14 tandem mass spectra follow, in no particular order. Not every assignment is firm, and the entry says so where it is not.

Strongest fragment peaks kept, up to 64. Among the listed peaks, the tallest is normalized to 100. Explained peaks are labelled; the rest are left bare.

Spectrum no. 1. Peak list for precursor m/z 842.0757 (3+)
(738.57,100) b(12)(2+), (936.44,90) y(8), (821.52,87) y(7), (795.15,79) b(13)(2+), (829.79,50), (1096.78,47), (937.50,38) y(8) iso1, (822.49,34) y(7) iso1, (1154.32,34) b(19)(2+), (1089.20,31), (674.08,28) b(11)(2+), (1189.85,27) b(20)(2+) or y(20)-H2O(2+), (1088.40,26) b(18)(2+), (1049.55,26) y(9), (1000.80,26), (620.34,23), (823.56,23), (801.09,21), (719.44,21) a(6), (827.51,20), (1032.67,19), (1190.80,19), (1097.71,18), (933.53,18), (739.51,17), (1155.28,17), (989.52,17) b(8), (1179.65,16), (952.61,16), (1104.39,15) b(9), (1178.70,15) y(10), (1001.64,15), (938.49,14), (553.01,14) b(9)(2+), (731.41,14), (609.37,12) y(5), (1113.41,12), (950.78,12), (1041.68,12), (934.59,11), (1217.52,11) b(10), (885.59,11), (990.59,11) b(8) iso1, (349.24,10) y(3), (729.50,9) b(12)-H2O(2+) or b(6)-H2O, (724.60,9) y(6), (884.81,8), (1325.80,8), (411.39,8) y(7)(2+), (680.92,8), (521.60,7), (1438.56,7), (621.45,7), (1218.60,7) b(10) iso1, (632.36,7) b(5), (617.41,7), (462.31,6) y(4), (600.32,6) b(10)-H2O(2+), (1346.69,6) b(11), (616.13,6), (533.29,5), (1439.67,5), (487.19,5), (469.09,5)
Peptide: [+57.0215]-AFKDIDIEDLEELDPDFIMAK (0.30); AFK[+57.0215]DIDIEDLEELDPDFIMAK (0.15); AFKD[+57.0215]IDIEDLEELDPDFIMAK (0.15)
Localization is not certain.

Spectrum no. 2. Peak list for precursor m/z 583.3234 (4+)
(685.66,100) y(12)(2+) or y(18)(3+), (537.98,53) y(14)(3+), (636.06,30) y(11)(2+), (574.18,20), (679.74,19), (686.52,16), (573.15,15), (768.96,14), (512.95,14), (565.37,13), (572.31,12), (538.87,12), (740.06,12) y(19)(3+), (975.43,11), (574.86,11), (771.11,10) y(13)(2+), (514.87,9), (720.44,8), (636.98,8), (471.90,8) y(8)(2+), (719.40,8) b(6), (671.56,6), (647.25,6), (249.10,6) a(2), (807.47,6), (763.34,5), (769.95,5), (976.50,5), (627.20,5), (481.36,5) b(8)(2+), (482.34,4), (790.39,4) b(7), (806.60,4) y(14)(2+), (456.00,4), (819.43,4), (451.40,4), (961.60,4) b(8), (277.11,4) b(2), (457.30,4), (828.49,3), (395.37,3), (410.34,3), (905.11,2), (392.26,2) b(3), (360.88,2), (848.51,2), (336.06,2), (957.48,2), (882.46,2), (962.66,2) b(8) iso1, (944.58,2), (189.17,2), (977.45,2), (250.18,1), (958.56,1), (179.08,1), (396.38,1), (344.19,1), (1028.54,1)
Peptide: LYDIDVAK[+43.0058]VNTLIRPDGEKK (0.40)

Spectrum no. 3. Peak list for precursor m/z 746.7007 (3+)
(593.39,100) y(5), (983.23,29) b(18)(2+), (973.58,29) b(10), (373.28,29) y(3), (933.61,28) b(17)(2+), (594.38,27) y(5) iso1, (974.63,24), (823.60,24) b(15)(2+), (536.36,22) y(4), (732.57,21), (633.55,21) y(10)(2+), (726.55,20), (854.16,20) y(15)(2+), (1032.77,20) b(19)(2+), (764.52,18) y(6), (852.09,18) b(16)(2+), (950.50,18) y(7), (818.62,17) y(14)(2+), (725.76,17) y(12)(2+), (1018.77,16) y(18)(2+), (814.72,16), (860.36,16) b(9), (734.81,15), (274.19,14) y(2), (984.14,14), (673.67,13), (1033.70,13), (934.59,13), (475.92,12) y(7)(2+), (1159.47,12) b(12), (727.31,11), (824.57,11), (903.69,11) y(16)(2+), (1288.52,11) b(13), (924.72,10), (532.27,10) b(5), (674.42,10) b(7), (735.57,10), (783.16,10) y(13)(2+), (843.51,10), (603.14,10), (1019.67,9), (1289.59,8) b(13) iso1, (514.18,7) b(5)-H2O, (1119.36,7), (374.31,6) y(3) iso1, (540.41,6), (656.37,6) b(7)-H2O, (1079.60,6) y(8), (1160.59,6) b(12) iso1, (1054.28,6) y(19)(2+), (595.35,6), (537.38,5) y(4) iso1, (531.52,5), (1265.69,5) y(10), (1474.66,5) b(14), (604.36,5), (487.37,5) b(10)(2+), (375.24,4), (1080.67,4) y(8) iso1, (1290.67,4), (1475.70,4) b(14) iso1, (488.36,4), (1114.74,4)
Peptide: MATEVAADALGEEWK[+43.0058]GYVVR (0.90)

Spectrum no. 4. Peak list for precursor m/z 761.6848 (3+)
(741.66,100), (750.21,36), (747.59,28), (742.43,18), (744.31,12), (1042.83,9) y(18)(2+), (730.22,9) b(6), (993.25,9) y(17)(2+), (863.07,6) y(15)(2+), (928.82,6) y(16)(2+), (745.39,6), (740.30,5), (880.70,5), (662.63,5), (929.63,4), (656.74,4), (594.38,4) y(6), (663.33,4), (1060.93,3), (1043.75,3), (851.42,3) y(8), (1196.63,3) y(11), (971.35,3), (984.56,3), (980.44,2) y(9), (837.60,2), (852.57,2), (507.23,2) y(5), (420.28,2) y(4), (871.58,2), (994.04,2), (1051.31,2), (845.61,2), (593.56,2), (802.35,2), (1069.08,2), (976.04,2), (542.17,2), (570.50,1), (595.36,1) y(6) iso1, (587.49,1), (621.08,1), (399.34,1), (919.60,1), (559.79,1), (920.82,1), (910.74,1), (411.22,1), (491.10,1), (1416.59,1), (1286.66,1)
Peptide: QAVEMK[+43.0058]NDKSEEEQSSSSVK (0.65); QAVEMKNDK[+43.0058]SEEEQSSSSVK (0.20)
Localization is not certain.

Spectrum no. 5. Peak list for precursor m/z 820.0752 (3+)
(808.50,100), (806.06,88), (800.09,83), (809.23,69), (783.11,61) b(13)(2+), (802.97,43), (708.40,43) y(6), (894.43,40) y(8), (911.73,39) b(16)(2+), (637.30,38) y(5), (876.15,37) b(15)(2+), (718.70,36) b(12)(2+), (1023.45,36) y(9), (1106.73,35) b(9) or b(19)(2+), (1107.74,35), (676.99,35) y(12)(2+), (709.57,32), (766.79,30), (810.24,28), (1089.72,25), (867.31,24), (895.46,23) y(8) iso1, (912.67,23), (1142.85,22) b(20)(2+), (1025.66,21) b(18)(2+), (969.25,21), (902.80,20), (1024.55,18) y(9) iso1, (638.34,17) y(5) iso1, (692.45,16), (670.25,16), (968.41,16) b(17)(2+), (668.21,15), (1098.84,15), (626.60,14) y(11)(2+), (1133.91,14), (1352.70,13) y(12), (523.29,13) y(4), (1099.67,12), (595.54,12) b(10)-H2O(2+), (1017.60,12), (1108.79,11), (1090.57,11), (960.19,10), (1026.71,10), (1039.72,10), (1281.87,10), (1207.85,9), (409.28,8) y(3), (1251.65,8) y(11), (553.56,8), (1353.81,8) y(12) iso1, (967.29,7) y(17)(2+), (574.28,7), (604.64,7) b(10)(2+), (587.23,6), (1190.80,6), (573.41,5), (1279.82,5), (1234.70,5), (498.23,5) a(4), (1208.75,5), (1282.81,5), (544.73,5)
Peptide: QLFHPEQLITGK[+43.0058]EDAANNYAR (0.90)

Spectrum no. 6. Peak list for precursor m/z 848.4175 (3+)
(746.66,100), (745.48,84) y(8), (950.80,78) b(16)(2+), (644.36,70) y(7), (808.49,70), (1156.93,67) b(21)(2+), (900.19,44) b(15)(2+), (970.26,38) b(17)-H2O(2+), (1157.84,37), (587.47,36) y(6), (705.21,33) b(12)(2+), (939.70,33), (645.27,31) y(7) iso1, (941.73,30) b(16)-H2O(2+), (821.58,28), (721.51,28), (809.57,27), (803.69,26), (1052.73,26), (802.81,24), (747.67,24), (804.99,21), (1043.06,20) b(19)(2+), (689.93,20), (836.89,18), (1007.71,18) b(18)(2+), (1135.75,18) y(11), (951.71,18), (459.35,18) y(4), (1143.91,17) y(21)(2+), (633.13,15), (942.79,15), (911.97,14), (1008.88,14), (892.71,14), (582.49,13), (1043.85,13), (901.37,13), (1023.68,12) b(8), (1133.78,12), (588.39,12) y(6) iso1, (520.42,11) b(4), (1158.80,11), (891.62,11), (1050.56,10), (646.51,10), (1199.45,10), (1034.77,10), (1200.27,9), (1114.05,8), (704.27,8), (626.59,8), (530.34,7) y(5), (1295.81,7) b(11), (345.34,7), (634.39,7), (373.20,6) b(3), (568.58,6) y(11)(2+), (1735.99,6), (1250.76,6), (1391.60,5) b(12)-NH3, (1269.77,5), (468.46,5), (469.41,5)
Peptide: [+43.0058]-ITDFIKFDTGNLC[+57.0215]MVTGGANLGR (0.85)

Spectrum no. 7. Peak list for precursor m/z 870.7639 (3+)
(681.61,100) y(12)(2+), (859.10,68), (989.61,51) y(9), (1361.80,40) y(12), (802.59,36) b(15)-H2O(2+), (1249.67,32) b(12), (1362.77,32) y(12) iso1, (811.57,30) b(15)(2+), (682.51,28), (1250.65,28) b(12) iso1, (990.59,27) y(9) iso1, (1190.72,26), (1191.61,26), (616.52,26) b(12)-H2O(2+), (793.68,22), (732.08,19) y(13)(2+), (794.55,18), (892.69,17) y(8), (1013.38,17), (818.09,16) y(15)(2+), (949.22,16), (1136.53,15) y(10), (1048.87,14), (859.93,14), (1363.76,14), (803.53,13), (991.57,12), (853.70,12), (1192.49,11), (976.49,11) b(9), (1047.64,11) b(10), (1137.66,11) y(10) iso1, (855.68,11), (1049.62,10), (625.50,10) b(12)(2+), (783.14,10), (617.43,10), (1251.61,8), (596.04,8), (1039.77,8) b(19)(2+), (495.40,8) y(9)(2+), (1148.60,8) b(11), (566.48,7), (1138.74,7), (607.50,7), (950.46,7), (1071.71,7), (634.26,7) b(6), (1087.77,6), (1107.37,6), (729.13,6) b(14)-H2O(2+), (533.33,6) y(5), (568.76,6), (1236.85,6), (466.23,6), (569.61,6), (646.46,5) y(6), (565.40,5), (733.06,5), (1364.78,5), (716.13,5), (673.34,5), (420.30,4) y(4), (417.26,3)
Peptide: GHN[-17.0265]GWVTQIATTPQFPDMILSASR (0.20); GHNGWVTQ[-17.0265]IATTPQFPDMILSASR (0.10)
Localization is not certain.

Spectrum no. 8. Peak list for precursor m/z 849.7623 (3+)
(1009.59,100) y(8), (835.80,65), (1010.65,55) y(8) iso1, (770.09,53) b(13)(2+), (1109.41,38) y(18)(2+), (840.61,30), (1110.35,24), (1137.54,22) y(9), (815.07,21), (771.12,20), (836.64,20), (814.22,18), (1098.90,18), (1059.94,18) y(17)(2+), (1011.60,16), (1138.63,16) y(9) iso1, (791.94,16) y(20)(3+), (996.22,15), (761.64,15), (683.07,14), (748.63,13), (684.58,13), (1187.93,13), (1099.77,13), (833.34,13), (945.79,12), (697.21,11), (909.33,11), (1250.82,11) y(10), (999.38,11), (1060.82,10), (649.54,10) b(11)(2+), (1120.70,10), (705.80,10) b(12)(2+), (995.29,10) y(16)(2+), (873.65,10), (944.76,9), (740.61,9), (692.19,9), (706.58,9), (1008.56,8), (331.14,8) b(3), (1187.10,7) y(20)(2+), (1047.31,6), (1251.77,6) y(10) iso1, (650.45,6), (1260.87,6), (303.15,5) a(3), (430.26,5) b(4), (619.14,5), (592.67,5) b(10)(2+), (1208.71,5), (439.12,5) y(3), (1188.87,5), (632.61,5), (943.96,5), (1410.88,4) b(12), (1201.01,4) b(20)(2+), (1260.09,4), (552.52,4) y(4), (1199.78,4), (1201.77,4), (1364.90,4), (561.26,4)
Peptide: [+43.0058]-MGVVEC[+57.0215]AKHELLQPFNVLYEK (0.70)

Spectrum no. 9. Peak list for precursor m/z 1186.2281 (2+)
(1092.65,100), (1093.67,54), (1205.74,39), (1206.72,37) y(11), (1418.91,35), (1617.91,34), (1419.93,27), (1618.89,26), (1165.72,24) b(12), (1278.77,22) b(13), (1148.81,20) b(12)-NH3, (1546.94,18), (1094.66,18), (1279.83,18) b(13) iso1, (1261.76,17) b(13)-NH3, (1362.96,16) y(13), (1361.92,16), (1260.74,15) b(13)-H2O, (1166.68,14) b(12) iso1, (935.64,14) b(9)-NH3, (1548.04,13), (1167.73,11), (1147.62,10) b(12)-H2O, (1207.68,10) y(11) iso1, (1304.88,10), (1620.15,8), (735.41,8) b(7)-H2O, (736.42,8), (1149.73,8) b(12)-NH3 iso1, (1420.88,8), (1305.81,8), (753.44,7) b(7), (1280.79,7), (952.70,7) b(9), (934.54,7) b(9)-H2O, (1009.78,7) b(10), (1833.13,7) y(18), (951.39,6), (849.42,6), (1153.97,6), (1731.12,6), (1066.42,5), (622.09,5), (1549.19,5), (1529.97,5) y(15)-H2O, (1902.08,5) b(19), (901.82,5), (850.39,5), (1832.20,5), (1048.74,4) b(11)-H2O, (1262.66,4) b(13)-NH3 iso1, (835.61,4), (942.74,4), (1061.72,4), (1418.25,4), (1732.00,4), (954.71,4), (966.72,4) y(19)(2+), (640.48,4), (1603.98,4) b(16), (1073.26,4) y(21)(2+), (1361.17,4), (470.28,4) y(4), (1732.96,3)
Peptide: LLGRVTIAQGGVLPN[+0.9840]IQAVLLPK (0.65); LLGRVTIAQGGVLPNIQ[+0.9840]AVLLPK (0.10)
Localization is not certain.

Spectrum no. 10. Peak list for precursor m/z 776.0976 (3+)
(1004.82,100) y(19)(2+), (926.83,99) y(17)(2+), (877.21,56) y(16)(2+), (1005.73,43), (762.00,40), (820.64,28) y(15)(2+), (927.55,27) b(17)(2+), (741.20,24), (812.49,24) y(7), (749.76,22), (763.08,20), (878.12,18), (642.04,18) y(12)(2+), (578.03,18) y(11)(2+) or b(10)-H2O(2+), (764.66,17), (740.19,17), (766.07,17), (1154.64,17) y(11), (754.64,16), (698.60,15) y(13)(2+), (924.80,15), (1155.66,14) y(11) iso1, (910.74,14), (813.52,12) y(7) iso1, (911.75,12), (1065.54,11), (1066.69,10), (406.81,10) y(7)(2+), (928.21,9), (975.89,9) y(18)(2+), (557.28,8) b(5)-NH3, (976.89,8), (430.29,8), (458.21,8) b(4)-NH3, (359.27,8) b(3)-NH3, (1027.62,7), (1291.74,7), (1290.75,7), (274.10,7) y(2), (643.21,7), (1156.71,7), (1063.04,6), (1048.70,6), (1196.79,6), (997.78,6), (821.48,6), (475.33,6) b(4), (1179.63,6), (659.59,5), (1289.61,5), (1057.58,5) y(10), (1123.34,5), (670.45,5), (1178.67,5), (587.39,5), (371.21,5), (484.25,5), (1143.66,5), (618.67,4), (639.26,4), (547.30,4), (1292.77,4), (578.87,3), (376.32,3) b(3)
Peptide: K[+43.0058]FGVVLDEIKPSSAPELQAVR (0.45); [+43.0058]-KFGVVLDEIKPSSAPELQAVR (0.35)
Localization is not certain.

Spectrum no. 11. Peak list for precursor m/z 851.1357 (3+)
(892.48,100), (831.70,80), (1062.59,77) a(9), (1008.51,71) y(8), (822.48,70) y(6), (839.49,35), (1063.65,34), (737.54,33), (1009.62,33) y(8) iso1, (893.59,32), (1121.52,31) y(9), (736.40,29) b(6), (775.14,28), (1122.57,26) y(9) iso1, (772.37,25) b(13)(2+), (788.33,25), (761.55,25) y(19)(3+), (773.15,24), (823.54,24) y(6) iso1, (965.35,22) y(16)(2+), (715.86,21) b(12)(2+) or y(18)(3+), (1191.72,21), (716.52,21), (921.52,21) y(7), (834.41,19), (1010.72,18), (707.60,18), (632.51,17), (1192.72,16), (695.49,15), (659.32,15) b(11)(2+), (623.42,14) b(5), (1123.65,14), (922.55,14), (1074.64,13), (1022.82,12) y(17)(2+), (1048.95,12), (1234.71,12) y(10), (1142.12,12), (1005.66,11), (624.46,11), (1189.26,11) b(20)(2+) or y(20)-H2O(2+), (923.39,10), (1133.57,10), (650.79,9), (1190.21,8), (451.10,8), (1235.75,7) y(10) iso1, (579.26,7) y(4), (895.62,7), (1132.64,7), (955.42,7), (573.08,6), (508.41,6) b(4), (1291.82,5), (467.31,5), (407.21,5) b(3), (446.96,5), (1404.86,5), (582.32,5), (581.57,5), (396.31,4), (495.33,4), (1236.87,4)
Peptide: [+43.0058]-IIHTDIKPENILLSVNEQYIR (0.85)

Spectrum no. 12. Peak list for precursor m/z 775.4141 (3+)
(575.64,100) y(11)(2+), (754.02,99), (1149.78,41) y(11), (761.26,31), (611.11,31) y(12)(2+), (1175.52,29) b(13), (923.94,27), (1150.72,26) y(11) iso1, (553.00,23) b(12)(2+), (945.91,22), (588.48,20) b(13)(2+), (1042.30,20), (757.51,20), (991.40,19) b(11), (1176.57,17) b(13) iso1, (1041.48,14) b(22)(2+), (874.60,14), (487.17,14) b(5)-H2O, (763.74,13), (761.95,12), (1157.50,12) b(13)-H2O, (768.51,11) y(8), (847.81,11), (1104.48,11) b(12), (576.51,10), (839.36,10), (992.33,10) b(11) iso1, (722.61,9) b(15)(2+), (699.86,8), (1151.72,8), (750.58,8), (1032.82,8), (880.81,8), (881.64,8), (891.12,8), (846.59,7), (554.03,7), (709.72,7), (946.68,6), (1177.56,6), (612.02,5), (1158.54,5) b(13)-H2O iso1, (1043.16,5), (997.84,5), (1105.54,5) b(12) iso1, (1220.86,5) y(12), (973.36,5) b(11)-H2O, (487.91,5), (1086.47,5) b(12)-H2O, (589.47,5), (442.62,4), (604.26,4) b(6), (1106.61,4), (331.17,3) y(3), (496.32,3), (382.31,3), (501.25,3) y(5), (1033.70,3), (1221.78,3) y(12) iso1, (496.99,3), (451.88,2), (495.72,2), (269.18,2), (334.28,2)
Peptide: C[+57.0215]TGGEVGATSALAPK[+43.0058]IGPLGLSPK (0.40)

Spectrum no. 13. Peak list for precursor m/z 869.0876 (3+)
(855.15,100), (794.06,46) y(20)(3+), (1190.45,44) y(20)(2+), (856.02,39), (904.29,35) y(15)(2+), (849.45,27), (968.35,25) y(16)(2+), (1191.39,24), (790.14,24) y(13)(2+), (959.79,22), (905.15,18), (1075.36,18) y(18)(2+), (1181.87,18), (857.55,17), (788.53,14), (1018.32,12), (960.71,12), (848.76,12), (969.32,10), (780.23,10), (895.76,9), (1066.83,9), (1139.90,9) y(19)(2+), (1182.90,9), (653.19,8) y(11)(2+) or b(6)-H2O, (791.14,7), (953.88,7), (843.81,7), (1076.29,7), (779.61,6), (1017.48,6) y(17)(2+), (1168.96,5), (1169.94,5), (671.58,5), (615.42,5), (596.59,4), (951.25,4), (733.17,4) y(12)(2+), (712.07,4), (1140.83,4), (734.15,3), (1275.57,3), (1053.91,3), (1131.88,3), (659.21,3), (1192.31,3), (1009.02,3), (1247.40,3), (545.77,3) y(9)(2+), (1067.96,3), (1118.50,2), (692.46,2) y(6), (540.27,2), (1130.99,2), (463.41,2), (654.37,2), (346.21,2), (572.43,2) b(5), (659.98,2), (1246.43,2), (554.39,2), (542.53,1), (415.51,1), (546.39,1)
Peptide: LITEDVQGK[+43.0058]NC[+57.0215]LTNFHGMDLTR (0.90)

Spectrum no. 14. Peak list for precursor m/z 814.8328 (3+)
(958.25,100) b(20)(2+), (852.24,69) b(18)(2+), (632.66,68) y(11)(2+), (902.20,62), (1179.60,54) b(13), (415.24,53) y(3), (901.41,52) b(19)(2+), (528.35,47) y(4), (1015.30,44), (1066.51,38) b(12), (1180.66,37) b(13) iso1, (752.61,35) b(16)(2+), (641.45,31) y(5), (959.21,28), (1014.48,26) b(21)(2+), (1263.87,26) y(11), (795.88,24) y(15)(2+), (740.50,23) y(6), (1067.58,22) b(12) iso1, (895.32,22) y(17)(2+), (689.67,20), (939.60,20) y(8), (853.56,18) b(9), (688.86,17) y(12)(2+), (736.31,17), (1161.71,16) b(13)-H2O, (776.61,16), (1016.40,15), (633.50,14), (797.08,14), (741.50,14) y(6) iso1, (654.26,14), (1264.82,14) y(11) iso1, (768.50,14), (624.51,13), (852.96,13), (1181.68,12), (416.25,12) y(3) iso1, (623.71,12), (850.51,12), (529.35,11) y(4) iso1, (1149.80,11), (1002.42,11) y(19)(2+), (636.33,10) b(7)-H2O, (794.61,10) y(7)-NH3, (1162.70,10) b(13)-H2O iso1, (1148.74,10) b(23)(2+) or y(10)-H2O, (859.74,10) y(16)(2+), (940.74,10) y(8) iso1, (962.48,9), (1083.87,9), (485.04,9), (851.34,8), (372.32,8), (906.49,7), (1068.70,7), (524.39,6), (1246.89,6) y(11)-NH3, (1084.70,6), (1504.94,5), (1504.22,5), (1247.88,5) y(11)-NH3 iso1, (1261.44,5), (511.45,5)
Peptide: LLGGVTIAQGGVLPNIQAVLLPK[+43.0058]K (0.90)

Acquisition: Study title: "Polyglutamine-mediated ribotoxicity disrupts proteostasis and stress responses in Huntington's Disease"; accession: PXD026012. Species listed for the study: Homo sapiens and Mus musculus. enzyme=trypsin. Fragments were measured at unit resolution, so match them within 0.5 m/z.